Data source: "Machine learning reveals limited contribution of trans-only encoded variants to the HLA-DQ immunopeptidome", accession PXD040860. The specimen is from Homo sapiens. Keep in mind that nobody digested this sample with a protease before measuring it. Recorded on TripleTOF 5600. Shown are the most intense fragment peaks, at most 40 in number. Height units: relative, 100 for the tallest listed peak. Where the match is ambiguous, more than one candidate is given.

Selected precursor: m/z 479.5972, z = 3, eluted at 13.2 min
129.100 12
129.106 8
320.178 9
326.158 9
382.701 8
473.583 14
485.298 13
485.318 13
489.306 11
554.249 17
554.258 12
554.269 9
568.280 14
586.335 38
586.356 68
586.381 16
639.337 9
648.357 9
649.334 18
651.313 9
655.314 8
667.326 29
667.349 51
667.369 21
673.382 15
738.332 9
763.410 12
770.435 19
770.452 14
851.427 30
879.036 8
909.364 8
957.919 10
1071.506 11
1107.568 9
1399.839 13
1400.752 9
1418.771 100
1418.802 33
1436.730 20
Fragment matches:
320.18  b3-H2O+
382.70  b7++
489.31  y4+
554.26  b5+
586.34  b11-H2O++
586.36  y5+
649.33  b6-H2O+
667.35  b6+
673.38  y6+
770.44  y7+
851.43  b8+
Best candidate: VTHTDLPSPLKQT
ID confidence: 0.90
Competing matches: nothing close
Modified residues: none | Theoretical neutral mass: 1435.7671 Da | Mass error: +1.9 ppm | Explained intensity: 37% | Cleavages seen: 5 of 12 | Observed mass: 1435.770 Da